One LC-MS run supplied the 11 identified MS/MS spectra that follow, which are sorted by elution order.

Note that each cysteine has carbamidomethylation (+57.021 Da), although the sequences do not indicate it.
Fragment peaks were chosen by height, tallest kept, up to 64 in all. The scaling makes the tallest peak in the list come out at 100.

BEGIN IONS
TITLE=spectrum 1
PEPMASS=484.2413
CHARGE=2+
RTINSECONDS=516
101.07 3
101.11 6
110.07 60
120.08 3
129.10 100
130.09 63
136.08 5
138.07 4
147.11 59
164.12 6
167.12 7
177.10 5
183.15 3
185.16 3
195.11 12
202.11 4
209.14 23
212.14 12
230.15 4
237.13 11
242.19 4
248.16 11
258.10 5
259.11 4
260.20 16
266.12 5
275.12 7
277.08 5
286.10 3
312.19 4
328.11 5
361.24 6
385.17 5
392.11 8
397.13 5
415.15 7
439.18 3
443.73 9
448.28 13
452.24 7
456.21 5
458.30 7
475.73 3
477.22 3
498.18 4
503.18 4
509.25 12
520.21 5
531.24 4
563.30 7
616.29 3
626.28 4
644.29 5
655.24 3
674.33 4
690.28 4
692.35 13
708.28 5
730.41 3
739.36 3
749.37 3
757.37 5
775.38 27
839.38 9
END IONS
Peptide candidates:
1) KM[+15.9949]EDSTLK: 99%
Fragment matches:
a1 101.11
y1-H2O 129.10
y1-NH3 130.09
y1 147.11
b2-CH4SO 212.14
y2-H2O 242.19
b2-NH3 259.11
y2 260.20
y3 361.24
int M[+15.9949]ED 392.11
y4 448.28
p-CH4SO++ 452.24
b4-CH4SO 456.21
p-NH3++ 475.73
b4-NH3 503.18
b4 520.21
y5 563.30
b6-CH4SO 644.29
y6-H2O 674.33
b6-H2O 690.28
y6 692.35
b6 708.28
b7-CH4SO 757.37
y7-CH4SO 775.38
y7 839.38

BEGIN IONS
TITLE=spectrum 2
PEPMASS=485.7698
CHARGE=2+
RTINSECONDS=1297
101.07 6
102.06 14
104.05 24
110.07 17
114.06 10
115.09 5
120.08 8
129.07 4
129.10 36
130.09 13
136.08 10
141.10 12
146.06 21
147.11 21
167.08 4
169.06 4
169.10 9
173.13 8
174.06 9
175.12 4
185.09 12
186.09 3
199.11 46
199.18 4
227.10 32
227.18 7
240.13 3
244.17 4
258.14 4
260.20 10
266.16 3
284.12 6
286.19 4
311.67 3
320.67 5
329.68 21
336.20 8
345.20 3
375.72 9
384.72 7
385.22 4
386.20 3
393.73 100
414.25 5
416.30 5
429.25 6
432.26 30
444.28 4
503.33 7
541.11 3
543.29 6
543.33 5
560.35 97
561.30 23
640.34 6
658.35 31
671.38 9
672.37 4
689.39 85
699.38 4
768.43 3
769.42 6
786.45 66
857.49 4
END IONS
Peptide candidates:
1) [+42.0106]-AAPEGSLRK: 99%
Fragment matches:
Imm-E 102.06
b1 114.06
y1-H2O 129.10
y1-NH3 130.09
int AP-CO 141.10
y1 147.11
b2-H2O 167.08
int AP 169.10
b2 185.09
int PE-CO 199.11
int PE 227.10
int GSL-H2O 240.13
int GSL 258.14
int PEG 284.12
y2-NH3 286.19
y6-H2O++ 336.20
y6++ 345.20
y7-H2O++ 384.72
y7-NH3++ 385.22
y7++ 393.73
int GSLR 414.25
y3 416.30
y8++ 429.25
y4 503.33
y5-NH3 543.33
y5 560.35
int PEGSLR 640.34
y6-H2O 671.38
y6-NH3 672.37
y6 689.39
y7-H2O 768.43
y7-NH3 769.42
y7 786.45
y8 857.49

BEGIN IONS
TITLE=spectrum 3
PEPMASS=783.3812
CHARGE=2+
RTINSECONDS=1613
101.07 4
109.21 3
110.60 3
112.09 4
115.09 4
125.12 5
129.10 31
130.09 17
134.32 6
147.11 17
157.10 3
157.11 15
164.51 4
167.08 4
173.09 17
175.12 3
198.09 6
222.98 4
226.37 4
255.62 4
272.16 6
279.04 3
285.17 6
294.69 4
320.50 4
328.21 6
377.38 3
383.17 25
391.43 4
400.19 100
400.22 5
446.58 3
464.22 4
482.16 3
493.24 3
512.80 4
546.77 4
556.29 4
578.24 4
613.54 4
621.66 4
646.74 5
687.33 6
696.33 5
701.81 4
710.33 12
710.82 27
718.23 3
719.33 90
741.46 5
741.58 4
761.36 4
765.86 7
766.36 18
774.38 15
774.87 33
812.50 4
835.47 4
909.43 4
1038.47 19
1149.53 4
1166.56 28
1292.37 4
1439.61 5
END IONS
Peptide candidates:
1) RGADGVMRTMNTEK: 90%
Fragment matches:
Imm-R-NH3 112.09
y1-H2O 129.10
y1-NH3 130.09
y1 147.11
int GV 157.10
b3 285.17
b4-NH3 383.17
b4 400.19
b9-NH3++ 464.22
b6 556.29
b7 687.33
y13-H2O++ 696.33
b13-NH3++ 701.81
b13++ 710.33
p-H2O++ 774.38
p-NH3++ 774.87
y10-NH3 1149.53
y10 1166.56

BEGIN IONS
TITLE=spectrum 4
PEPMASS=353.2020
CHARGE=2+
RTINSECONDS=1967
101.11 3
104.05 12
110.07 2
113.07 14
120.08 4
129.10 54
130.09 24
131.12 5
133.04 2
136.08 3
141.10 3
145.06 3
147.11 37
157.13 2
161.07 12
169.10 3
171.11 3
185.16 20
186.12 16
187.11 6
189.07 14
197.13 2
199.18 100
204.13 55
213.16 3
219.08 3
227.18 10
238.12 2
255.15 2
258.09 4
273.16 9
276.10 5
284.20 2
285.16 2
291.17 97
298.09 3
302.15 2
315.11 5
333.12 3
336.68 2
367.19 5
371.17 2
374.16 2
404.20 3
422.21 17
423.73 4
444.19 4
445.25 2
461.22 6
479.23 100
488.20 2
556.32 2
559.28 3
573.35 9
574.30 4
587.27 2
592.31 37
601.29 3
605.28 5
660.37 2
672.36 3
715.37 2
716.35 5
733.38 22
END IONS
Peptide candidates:
1) LLGMSGK: 99%
Fragment matches:
Imm-K 101.11
Imm-M 104.05
y1-H2O 129.10
y1-NH3 130.09
int SG 145.06
y1 147.11
int GM-CO 161.07
int LG 171.11
y2-H2O 186.12
y2-NH3 187.11
int GM 189.07
a2 199.18
y2 204.13
int MS 219.08
b2 227.18
int GMS-H2O 258.09
y3-H2O 273.16
int GMS 276.10
b3 284.20
y3 291.17
int LGM 302.15
int GMSG 333.12
y4-H2O 404.20
y4 422.21
y5-H2O 461.22
y5 479.23
y6-H2O 574.30
y6 592.31

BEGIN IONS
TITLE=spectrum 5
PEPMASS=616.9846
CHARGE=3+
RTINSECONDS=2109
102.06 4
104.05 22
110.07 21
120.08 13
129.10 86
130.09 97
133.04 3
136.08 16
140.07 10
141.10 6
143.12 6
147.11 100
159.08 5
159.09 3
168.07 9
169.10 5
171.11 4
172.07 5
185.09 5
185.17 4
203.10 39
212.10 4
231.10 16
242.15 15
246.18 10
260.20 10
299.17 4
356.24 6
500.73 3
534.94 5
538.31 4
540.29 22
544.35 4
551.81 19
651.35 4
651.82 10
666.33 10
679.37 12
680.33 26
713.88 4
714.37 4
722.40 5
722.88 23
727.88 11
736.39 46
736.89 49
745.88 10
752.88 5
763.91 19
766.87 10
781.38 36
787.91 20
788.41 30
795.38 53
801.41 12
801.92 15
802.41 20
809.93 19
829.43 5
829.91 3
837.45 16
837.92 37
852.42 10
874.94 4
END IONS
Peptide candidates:
1) TEPAERCRVVYNGGIK: 90%
Fragment matches:
Imm-E 102.06
y1-H2O 129.10
y1-NH3 130.09
Imm-C(cam) 133.04
Imm-Y 136.08
y1 147.11
a2 203.10
b2 231.10
y2 260.20
b8++ 500.73
y14+++ 540.29
y6 651.35
b13++ 766.87
b14++ 795.38
y14-NH3++ 801.41
y14-NH3++ M+1 801.92
y14-NH3++ M+2 802.41
y14++ 809.93

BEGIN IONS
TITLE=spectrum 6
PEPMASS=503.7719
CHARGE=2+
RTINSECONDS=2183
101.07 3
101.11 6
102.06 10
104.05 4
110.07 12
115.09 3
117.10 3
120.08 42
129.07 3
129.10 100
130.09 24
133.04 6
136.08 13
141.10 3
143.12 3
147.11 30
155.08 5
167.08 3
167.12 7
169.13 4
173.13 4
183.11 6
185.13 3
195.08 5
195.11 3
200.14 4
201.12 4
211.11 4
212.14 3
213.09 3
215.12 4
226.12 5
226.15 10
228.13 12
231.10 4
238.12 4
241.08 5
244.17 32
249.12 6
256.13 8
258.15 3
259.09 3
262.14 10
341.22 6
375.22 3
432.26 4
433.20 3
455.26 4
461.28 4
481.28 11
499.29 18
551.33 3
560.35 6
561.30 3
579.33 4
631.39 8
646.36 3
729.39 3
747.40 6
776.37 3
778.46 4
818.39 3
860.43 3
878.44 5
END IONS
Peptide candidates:
1) KMTFPGTPK: 99%
Fragment matches:
a1 101.11
Imm-M 104.05
Imm-F 120.08
y1-H2O 129.10
y1-NH3 130.09
y1 147.11
y2-H2O 226.15
int PGT-H2O 238.12
y2 244.17
int PGT 256.13
y5-H2O 481.28
y5 499.29
y6 646.36
y7-H2O 729.39
y7 747.40
b8 860.43
y8 878.44
Probably mixed in: LNFAVASRK, charge 2, m/z 503.30; its peaks: b2 228.13, y4 461.28, y5 560.35, y6 631.39, y7 778.46

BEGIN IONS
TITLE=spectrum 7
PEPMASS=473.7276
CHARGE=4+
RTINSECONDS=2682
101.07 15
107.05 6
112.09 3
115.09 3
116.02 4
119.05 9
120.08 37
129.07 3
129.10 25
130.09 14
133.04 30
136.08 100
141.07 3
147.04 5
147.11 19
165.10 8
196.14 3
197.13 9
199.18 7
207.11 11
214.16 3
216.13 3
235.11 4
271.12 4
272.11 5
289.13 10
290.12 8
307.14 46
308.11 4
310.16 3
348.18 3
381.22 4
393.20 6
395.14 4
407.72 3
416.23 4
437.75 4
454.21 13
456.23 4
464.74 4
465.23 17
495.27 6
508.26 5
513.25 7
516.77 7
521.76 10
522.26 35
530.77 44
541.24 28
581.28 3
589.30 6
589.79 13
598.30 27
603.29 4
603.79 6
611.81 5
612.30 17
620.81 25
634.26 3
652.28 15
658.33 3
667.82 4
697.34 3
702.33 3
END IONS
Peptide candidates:
1) QLRNYRDNYQSFCK: 99%
Fragment matches:
a1 101.07
Imm-R-NH3 112.09
Imm-F 120.08
y1-H2O 129.10
y1-NH3 130.09
Imm-C(cam) 133.04
Imm-Y 136.08
y1 147.11
int SF-CO 207.11
a2 214.16
int SF 235.11
y4++ 271.12
y2-H2O 289.13
y2-NH3 290.12
y2 307.14
int FC 308.11
b3-NH3 381.22
int SFC 395.14
b6-NH3++ 407.72
b6++ 416.23
y3 454.21
b7-H2O++ 464.74
b7-NH3++ 465.23
b4-NH3 495.27
b8-H2O++ 521.76
b8-NH3++ 522.26
b8++ 530.77
y4 541.24
b9-H2O++ 603.29
b9-NH3++ 603.79
b9++ 612.30
y5-NH3 652.28
b5-NH3 658.33
b10-NH3++ 667.82

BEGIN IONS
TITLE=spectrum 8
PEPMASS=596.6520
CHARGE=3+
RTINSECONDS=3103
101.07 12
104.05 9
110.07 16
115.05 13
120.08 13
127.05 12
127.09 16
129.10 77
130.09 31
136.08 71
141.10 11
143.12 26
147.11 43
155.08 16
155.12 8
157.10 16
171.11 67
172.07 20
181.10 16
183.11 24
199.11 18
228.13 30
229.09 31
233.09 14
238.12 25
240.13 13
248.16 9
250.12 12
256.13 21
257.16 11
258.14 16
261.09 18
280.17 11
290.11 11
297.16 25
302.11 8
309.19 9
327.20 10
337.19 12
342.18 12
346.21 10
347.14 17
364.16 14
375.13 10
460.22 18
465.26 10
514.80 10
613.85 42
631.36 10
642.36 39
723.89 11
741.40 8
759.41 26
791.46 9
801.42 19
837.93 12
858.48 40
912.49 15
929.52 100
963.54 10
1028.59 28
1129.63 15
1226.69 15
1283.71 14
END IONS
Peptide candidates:
1) LGGNYGPTVAVQREAQK: 99%
Fragment matches:
Imm-Q 101.07
int GG 115.05
int GP-CO 127.09
y1-H2O 129.10
y1-NH3 130.09
Imm-Y 136.08
a2 143.12
y1 147.11
int GP 155.08
b2 171.11
int GN 172.07
int PT-H2O 181.10
int PT 199.11
b3 228.13
int GGN 229.09
int GPT-H2O 238.12
int GPT 256.13
y2-H2O 257.16
y2-NH3 258.14
b4 342.18
y3 346.21
y8++ 465.26
y9++ 514.80
y11++ 613.85
y5 631.36
y12++ 642.36
y13++ 723.89
y6-H2O 741.40
y6 759.41
y16++ 837.93
y7 858.48
y8-NH3 912.49
y8 929.52
y9 1028.59
y10 1129.63
y11 1226.69
y12 1283.71

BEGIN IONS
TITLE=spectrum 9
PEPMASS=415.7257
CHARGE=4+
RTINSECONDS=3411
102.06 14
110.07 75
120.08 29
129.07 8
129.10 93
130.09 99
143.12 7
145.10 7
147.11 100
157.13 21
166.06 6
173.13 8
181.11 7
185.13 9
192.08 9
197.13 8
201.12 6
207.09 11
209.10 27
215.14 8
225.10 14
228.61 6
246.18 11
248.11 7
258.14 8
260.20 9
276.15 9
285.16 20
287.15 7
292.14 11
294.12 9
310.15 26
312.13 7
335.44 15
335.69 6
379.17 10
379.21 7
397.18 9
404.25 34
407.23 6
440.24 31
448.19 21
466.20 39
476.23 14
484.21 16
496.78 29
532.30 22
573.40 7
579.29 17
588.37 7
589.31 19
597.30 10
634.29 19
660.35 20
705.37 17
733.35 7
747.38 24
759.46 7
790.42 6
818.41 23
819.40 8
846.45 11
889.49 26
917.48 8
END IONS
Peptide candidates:
1) TAHSSLALFRGDTGVK: 99%
Fragment matches:
Imm-H 110.07
Imm-F 120.08
y1-H2O 129.10
y1-NH3 130.09
a2 145.10
y1 147.11
int LA-CO 157.13
int SL-CO 173.13
int AH-CO 181.11
int LA 185.13
int SL 201.12
int HS-H2O 207.09
int AH 209.10
int HS 225.10
y2 246.18
int TGV 258.14
b3-H2O 292.14
int HSS-H2O 294.12
b3 310.15
int HSS 312.13
b4-H2O 379.17
b4 397.18
y4 404.25
y8++ 440.24
b5-H2O 466.20
int FRGD 476.23
b5 484.21
y9++ 496.78
y10++ 532.30
b6-H2O 579.29
b6 597.30

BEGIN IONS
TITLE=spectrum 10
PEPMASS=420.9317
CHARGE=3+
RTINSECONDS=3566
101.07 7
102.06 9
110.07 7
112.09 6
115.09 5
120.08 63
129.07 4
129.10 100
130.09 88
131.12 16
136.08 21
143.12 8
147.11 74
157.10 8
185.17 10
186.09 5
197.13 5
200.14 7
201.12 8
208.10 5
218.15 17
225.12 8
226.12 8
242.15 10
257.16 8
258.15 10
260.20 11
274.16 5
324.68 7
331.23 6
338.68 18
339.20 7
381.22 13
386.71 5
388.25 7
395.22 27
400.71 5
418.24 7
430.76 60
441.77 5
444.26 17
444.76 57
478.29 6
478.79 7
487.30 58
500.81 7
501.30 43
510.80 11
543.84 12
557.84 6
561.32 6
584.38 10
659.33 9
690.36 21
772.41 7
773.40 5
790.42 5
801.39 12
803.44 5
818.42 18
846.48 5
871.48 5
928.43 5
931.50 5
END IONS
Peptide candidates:
1) RAYRELVLLK: 99%
Fragment matches:
Imm-E 102.06
Imm-R-NH3 112.09
y1-H2O 129.10
y1-NH3 130.09
Imm-Y 136.08
y1 147.11
y2 260.20
b4++ 274.16
b5++ 338.68
b6-NH3++ 386.71
b6++ 395.22
b7++ 444.76
b8++ 501.30
y9-H2O++ 543.84
b9++ 557.84
b5-NH3 659.33
b6-NH3 772.41
b7-NH3 871.48

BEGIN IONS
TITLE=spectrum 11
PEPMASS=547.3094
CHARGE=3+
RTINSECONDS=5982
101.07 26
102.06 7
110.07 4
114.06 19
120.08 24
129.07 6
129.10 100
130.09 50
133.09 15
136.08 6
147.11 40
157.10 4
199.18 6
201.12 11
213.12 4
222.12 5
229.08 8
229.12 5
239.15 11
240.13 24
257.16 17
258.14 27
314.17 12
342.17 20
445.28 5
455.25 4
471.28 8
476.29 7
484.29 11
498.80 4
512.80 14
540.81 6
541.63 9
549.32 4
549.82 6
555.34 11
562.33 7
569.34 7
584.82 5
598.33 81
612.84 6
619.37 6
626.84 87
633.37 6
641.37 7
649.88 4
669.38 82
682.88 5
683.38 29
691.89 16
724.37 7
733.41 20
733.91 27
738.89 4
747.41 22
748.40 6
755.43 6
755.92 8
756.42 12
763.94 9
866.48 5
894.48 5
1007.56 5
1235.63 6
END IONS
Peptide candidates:
1) [+42.0106]-ADLIARLREDGIQK: 99%
Fragment matches:
Imm-Q 101.07
Imm-E 102.06
b1 114.06
y1-H2O 129.10
y1-NH3 130.09
y1 147.11
int DL-CO 201.12
b2 229.08
int DL 229.12
y2-H2O 257.16
y2-NH3 258.14
a3 314.17
b3 342.17
y4 445.28
b4 455.25
y12+++ 471.28
b8++ 476.29
b9++ 540.81
p-NH3+++ 541.63
y10-NH3++ 584.82
b10++ 598.33
b11++ 626.84
y11-NH3++ 641.37
y11++ 649.88
b12++ 683.38
b13-NH3++ 738.89
b13++ 747.41
y13-NH3++ 755.43
y13++ 763.94
b11-NH3 1235.63

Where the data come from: The material is from Mus musculus. Conditions of this sample: fraction: SAX fraction pH 11. The protease used was trypsin. The spectra were recorded with HCD fragmentation.